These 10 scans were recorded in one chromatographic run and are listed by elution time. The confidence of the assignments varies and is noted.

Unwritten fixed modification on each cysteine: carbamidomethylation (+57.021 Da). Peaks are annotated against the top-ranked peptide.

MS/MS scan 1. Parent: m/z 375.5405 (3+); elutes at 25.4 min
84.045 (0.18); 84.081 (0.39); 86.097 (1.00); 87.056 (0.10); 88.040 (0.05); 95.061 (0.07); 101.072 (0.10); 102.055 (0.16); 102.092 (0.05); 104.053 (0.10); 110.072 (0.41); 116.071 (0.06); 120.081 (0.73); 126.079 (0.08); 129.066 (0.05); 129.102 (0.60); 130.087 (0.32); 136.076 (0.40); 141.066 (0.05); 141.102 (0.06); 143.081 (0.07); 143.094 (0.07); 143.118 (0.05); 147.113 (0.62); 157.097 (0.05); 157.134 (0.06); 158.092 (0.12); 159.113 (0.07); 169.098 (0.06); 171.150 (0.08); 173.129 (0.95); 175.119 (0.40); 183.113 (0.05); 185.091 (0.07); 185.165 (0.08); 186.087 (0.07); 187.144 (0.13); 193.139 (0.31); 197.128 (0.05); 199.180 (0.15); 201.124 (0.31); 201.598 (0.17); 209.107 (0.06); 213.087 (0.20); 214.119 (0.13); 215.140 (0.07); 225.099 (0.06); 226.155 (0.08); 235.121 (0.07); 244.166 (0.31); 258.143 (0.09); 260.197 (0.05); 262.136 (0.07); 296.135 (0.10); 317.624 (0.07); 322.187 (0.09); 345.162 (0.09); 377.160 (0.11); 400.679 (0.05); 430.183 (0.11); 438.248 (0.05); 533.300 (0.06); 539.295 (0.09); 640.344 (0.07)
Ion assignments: y1 = 147.11, y2 = 244.17, y4 = 438.25, y5 = 539.30, y6 = 640.34, b2 = 201.12, y1-H2O = 129.10, y1-NH3 = 130.09, y2-H2O = 226.16, b2-H2O = 183.11, a2 = 173.13, int. TGH = 296.14, immonium K-NH3 = 84.08, immonium L/I = 86.10, immonium N = 87.06, immonium H = 110.07
Peptide call: SLVNATTGHPK
Certainty: 99%
Share of listed intensity explained: 49%
From protein: formate--tetrahydrofolate ligase (CELE_K07E3.4, Q21284)

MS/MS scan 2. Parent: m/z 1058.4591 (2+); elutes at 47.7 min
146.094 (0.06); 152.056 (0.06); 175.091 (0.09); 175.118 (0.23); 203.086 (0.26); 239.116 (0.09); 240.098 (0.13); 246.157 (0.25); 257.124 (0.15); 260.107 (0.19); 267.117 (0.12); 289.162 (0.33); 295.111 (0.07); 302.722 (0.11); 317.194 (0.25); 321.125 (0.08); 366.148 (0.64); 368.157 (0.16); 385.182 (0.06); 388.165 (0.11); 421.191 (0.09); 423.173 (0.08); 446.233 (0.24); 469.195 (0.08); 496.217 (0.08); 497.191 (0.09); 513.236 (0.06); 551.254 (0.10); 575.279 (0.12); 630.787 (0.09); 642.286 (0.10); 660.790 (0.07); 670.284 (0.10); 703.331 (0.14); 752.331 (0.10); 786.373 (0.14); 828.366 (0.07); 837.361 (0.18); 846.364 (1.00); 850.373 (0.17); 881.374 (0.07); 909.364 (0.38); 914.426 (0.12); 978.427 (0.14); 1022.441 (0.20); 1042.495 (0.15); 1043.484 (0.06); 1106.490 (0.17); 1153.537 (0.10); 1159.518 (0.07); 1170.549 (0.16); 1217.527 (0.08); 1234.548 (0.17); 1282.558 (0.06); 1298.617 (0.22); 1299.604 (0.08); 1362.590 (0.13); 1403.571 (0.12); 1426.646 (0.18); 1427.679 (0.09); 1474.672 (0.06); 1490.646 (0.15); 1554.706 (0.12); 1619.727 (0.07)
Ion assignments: y1 = 175.12, y2 = 246.16, y3 = 317.19, y4 = 446.23, y5 = 575.28, y6 = 703.33, y7 = 850.37, y8 = 978.43, y9 = 1106.49, y10 = 1234.55, y11 = 1362.59, y12 = 1490.65, b2 = 203.09, b3 = 366.15, b4 = 497.19, b7 = 881.37, y7-CH4SO = 786.37, y9-CH4SO = 1042.50, y10-CH4SO = 1170.55, y10-NH3 = 1217.53, y11-CH4SO = 1298.62, a2 = 175.09, a4 = 469.20, int. QQQ = 385.18, int. MQQ = 388.17, int. YMQ = 423.17
Peptide call: MAYMQQQQQQM[+15.9949]QEEAAR as its M+1 isotope
Certainty: 99%
Share of listed intensity explained: 45%

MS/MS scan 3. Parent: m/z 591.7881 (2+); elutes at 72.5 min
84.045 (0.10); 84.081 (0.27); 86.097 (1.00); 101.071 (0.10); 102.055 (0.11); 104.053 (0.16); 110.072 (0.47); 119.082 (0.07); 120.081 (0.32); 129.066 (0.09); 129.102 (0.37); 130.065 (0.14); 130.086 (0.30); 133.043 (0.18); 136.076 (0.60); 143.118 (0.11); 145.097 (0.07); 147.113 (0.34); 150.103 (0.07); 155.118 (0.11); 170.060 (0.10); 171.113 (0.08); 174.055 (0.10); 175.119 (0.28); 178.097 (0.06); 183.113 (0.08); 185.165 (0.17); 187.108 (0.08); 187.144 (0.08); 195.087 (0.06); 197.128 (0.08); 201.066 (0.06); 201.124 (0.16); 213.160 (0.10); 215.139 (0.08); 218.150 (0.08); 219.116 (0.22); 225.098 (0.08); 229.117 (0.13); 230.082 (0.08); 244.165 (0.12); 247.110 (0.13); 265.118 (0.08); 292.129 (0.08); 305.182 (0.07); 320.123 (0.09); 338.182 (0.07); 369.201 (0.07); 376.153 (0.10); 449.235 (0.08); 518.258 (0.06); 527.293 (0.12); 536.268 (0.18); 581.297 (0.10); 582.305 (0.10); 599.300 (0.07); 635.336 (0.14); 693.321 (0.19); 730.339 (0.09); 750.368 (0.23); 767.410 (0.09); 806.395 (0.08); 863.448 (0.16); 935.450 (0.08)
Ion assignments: y1 = 175.12, y2 = 338.18, y5 = 693.32, y6 = 806.40, y7 = 935.45, b2 = 247.11, b3 = 376.15, b2-CH4SO = 183.11, a2 = 219.12, immonium E-H2O = 84.05, immonium L/I = 86.10, immonium E = 102.06, immonium M = 104.05, immonium Y = 136.08
Peptide call: M[+15.9949]VEIPEEYR as its M+1 isotope
Certainty: 35%

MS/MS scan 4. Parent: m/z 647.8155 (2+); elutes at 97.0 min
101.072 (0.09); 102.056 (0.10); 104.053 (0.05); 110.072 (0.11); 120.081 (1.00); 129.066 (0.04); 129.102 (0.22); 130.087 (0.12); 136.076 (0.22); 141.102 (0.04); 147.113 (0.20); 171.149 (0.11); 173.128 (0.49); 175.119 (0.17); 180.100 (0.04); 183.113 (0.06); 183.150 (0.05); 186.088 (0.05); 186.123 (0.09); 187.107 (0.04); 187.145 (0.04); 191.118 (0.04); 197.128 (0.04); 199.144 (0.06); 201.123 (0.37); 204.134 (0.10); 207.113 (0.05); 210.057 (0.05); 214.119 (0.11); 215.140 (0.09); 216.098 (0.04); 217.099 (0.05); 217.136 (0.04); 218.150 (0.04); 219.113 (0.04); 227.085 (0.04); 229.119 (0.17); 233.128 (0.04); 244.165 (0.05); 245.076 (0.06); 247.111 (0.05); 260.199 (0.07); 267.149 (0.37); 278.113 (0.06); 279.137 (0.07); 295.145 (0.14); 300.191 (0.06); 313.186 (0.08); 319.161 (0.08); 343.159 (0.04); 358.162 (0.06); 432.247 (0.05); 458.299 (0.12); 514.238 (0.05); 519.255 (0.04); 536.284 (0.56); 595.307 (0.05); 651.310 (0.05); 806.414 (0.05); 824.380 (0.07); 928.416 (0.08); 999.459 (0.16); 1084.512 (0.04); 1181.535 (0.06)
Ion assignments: y1 = 147.11, y2 = 204.13, y3 = 319.16, y4 = 432.25, y5 = 595.31, y7 = 824.38, y10 = 1181.54, b2 = 229.12, b3 = 358.16, y1-H2O = 129.10, y1-NH3 = 130.09, y2-H2O = 186.12, y2-NH3 = 187.11, a2 = 201.12, int. LND = 343.16, immonium E = 102.06, immonium Y = 136.08
Peptide call: IN[+0.9840]ELNDYLDGK
Certainty: 99%
Share of listed intensity explained: 28%
From protein: Aminopeptidase-like protein AC3.5 (AC3.5, Q17405)

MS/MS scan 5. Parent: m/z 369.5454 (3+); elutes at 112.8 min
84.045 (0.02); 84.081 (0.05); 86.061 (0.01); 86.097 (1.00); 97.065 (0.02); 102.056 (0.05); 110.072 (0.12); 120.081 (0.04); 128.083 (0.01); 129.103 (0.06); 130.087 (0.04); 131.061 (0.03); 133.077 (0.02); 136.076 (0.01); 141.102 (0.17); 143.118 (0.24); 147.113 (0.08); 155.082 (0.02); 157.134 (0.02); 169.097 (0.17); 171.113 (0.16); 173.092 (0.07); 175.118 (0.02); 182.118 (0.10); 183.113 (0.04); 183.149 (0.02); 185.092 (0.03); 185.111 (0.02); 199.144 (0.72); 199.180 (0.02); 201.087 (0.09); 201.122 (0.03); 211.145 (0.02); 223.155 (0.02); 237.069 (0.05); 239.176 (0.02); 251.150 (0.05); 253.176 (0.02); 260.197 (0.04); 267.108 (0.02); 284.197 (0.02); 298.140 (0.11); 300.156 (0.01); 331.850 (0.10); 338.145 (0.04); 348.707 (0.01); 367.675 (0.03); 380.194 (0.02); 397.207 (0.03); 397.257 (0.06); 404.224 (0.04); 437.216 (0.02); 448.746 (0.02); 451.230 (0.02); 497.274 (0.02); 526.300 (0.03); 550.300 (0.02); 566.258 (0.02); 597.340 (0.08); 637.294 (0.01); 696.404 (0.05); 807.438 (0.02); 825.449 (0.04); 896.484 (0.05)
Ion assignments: y1 = 147.11, y2 = 260.20, y3 = 397.26, y4 = 526.30, y5 = 597.34, y6 = 696.40, y6²⁺ = 348.71, y7 = 825.45, y8 = 896.48, y8²⁺ = 448.75, y9²⁺ = 497.27, y9³⁺ = 331.85, b2 = 211.15, y1-H2O = 129.10, y1-NH3 = 130.09, y7-H2O = 807.44, y7-H2O²⁺ = 404.22, a2 = 183.15, int. PAE = 298.14, int. AEV = 300.16, int. AEH = 338.15, int. EHL = 380.19, int. PAEV = 397.21, int. VAEH = 437.22, int. AEHL = 451.23, immonium E-H2O = 84.05, immonium K-NH3 = 84.08, immonium L/I = 86.10, immonium E = 102.06, immonium H = 110.07
Peptide call: IPAEVAEHLK
Certainty: 99%
Share of listed intensity explained: 49%
From protein: Fatty-acid and retinol-binding protein 2 (far-2, P34383)

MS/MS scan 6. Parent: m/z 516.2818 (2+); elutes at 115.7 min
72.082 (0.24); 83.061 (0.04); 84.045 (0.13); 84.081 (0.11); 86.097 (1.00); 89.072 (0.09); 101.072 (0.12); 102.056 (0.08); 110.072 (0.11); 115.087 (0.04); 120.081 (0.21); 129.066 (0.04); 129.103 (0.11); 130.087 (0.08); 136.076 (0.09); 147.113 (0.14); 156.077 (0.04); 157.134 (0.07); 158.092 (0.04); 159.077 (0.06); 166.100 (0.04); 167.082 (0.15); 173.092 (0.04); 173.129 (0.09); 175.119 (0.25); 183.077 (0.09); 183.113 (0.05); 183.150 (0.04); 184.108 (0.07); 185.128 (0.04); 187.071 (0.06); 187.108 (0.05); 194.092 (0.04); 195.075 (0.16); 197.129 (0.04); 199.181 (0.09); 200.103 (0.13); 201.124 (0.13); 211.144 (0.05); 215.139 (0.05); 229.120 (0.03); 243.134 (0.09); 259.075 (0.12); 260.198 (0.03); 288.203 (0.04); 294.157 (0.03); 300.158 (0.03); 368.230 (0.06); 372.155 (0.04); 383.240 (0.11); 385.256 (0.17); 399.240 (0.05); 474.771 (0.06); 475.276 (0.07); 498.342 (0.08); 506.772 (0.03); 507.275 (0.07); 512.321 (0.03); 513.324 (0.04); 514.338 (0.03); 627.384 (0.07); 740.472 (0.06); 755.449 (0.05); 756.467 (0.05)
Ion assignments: -
Peptide call: unassigned

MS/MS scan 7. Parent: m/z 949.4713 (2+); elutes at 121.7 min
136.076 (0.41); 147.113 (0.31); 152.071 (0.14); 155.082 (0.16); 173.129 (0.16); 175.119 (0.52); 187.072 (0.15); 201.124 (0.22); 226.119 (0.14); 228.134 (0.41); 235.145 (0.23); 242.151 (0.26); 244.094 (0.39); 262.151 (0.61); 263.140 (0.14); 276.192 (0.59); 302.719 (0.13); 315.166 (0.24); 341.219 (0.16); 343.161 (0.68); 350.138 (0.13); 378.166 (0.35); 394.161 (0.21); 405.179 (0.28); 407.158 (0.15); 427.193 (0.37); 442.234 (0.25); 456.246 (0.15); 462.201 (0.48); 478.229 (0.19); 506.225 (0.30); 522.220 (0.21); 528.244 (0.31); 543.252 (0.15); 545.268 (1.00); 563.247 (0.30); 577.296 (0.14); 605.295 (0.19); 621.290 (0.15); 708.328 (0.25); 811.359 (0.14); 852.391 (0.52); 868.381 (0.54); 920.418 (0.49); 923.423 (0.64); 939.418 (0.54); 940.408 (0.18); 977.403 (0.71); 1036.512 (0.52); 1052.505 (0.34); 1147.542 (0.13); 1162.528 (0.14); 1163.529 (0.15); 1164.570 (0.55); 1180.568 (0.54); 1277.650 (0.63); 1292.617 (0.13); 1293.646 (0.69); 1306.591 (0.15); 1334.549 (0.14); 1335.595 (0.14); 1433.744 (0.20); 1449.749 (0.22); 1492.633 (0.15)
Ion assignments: -
Peptide call: no peptide assigned

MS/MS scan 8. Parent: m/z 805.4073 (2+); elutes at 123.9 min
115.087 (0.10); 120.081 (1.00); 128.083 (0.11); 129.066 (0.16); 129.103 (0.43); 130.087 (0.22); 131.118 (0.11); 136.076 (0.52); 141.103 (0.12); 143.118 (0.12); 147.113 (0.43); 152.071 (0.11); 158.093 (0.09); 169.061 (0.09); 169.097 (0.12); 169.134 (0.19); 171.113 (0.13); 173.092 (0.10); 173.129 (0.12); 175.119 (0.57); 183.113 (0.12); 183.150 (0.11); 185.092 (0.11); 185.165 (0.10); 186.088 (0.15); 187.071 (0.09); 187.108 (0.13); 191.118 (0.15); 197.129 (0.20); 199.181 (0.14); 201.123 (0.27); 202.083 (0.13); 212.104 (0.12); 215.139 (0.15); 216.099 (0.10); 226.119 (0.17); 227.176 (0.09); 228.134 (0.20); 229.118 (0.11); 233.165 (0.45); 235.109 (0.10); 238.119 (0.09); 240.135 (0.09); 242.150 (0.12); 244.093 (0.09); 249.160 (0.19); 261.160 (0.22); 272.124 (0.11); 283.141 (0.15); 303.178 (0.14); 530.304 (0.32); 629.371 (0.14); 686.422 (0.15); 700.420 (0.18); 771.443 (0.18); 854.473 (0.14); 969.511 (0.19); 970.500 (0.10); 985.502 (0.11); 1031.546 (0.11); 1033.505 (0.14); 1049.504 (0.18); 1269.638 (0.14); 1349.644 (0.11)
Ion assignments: y1 = 175.12, y2 = 303.18, y4 = 530.30, y5 = 629.37, y7 = 771.44, y9 = 1049.50, y13 = 1349.64, b2 = 261.16, y1-NH3 = 158.09, a2 = 233.17, int. GGS = 202.08, int. AAV = 242.15, immonium F = 120.08
Peptide call: LFGGSVDM[+31.9898]AAVNIQR
Certainty: 90%
Share of listed intensity explained: 32%
From protein: Peroxidase skpo-1 (skpo-1, Q20616)

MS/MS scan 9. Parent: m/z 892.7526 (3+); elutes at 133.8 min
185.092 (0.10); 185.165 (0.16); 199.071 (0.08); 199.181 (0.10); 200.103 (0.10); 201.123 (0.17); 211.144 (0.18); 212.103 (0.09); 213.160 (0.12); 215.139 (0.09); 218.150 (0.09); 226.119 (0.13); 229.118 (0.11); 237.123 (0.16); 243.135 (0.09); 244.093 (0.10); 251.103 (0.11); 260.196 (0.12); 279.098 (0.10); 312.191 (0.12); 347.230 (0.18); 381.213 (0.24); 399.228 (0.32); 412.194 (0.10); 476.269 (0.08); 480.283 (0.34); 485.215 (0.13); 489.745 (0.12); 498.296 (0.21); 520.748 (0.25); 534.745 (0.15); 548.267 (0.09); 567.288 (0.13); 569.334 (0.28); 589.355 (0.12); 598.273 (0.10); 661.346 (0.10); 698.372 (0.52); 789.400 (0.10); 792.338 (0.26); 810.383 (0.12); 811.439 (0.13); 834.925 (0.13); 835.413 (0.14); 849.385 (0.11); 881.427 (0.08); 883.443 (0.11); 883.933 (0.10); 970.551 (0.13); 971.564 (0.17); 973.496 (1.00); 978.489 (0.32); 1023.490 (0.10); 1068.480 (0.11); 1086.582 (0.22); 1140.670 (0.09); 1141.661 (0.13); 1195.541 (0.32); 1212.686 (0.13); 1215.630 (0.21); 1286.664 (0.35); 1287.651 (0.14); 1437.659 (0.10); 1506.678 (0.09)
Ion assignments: y2 = 218.15, y3 = 381.21, y4 = 567.29, y6 = 810.38, y7 = 881.43, y8 = 978.49, y8²⁺ = 489.75, b2 = 279.10, b8²⁺ = 485.22, b9 = 1068.48, b9²⁺ = 534.75, b14²⁺ = 792.34, y2-NH3 = 201.12, a2 = 251.10, int. PAG = 226.12, int. PAGW = 412.19, int. PAGWW = 598.27
Peptide call: YDADHRPNVIGDDDLPAGWWYAK as its M+2 isotope
Certainty: 90%
Share of listed intensity explained: 23%
From protein: Protein irg-7 (irg-7, A0A131MBU3)

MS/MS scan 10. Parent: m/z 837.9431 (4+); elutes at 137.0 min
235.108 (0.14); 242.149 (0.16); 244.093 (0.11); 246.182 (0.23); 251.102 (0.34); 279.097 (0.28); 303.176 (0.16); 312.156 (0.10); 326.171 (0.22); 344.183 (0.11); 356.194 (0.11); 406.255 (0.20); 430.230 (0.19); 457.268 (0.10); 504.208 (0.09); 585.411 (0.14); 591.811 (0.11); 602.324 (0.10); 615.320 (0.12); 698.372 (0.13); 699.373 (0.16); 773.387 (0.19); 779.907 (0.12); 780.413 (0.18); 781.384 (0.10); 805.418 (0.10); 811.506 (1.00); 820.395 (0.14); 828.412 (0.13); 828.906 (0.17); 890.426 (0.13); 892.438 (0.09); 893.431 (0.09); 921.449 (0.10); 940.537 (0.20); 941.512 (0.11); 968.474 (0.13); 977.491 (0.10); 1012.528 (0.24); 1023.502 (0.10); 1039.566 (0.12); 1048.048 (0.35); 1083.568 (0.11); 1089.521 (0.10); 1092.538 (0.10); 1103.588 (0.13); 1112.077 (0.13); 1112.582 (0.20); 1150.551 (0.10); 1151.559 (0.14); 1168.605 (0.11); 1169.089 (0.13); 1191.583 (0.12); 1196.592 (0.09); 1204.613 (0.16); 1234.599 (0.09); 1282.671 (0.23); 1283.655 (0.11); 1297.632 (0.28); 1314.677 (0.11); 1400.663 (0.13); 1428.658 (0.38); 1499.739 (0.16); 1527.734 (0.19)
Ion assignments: y5 = 585.41, y7 = 811.51, y7²⁺ = 406.26, y8 = 940.54, y9 = 1103.59, y17²⁺ = 1012.53, y18²⁺ = 1048.05, y19²⁺ = 1083.57, y20²⁺ = 1112.08, y21²⁺ = 1169.09, b3 = 344.18, b4 = 457.27, b6 = 699.37, b22²⁺ = 1204.61, b3-H2O = 326.17, int. IQN = 356.19, int. PNYE = 504.21, y20²⁺ 13C = 1112.58
Peptide call: ITEIQNLQANGAAAQRPEQPNYEPELLALR as its M+1 isotope
Certainty: 90%
Share of listed intensity explained: 36%
From protein: DUF4476 domain-containing protein (CELE_R148.3, Q8ITY8)

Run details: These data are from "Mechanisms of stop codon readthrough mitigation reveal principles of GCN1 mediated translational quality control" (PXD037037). Organisms in this study: Caenorhabditis elegans and Homo sapiens. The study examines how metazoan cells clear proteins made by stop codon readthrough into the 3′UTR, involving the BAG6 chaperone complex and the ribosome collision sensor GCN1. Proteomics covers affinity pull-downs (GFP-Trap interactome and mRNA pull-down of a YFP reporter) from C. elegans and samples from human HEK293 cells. The proteins underwent trypsin digestion. The spectra come from Q Exactive HF, and fragmentation was by HCD.